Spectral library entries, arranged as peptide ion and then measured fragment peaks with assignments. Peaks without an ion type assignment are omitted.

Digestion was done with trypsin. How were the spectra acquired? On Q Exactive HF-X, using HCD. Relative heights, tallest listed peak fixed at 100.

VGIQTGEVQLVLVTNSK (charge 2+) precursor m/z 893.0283
101.0727		23 (imm Q)
129.1041		30 (a2)
147.1147		21 (y1)
234.1478		23 (y2)
270.1841		26 (b3)
299.1754		25 (int. GIQ)
348.1927		20 (y3)
398.2445		31 (b4)
449.2415		100 (y4)
481.2835		13 (b5-18)
548.3108		59 (y5)
661.3972		80 (y6)
667.3441		12 (b7-18)
685.3606		16 (b7)
749.4282		23 (y14-18(2+))
760.4717		36 (y7)
884.0153		13 (precursor-18(2+))
1001.6149		50 (y9)
1025.5795		12 (b10)
1100.6868		41 (y10)
1124.6415		11 (b11)
1229.7323		20 (y11)
1286.7491		66 (y12)
1387.7964		67 (y13)
How sure: 90%

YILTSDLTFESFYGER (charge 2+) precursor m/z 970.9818
120.0817		3 (imm F)
136.0776		35 (imm Y)
175.1215		11 (y1)
187.1464		7 (int. LT-28)
197.1307		3 (int. LT-18)
199.1829		3 (int. IL-28)
215.1419		16 (int. LT)
227.1775		3 (int. IL)
249.1629		100 (a2)
277.1583		96 (b2)
286.1083		2 (int. TSD-18)
304.1180		6 (int. TSD)
304.1674		3 (y2)
310.2174		3 (int. ILT-18)
328.2271		3 (int. ILT)
361.1877		15 (y3)
390.2448		17 (b3)
417.2033		15 (int. LTSD)
473.2828		5 (b4-18)
491.2940		9 (b4)
524.2526		11 (y4)
560.3208		3 (b5-18)
671.3222		10 (y5)
675.3464		6 (b6-18)
693.3540		9 (b6)
758.3560		31 (y6)
778.4405		2 (a7)
788.4336		2 (b7-18)
806.4449		3 (b7)
823.8922		4 (y14-18(2+))
887.4009		25 (y7)
889.4709		4 (b8-18)
907.4915		2 (b8)
1034.4705		43 (y8)
1135.5199		56 (y9)
1248.6062		23 (y10)
1363.6321		21 (y11)
1450.6666		38 (y12)
1551.7174		41 (y13)
1664.8018		23 (y14)
How sure: 99%

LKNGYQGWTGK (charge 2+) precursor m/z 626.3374
101.0728		5 (imm Q)
129.1042		100 (y1-18)
130.0889		4 (y1-17)
136.0778		4 (imm Y)
147.1147		10 (y1)
186.1265		2 (y2-18)
204.1372		10 (y2)
225.1634		3 (b2-17)
242.1897		16 (b2)
305.1864		11 (y3)
335.1419		2 (int. NGY)
356.2346		5 (b3)
491.2694		3 (y4)
548.2874		13 (y5)
561.2836		4 (y10-17(2+))
569.7936		19 (y10(2+))
659.3288		3 (y6-17)
676.3469		7 (y6)
839.4152		4 (y7)
896.4391		12 (y8)
993.4635		6 (y9-17)
1010.4825		43 (y9)
How sure: 99%

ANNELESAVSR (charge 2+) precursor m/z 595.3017
158.0943		6 (a2)
169.0632		14 (b2-17)
175.1217		8 (y1)
186.0900		39 (b2)
216.1012		11 (int. NE-28)
226.0852		8 (int. NE-18)
229.0960		6 (int. NN)
244.0966		25 (int. NE)
262.1548		23 (y2)
283.1086		12 (b3-17)
300.1341		16 (b3)
357.1812		7 (int. NEL)
358.1394		6 (int. NNE)
361.2243		14 (y3)
412.1524		18 (b4-17)
429.1791		15 (b4)
432.2628		16 (y4)
519.2956		65 (y5)
525.2363		5 (b5-17)
630.3293		11 (y6-18)
648.3402		100 (y6)
761.4252		98 (y7)
890.4687		34 (y8)
987.4844		8 (y9-17)
1004.5149		35 (y9)
How sure: 99%

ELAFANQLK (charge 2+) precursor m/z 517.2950
101.0726		8 (imm Q)
102.0568		9 (a1)
120.0826		99 (imm F)
129.1040		32 (y1-18)
130.0884		18 (y1-17)
147.1149		35 (y1)
215.1420		100 (a2)
225.1265		14 (b2-18)
243.1374		26 (b2)
260.2001		14 (y2)
296.1640		12 (b3-18)
360.7100		8 (y6(2+))
485.2770		9 (y4-17)
502.3058		29 (y4)
556.3166		9 (y5-17)
573.3431		88 (y5)
720.4133		52 (y6)
791.4511		66 (y7)
How sure: 99%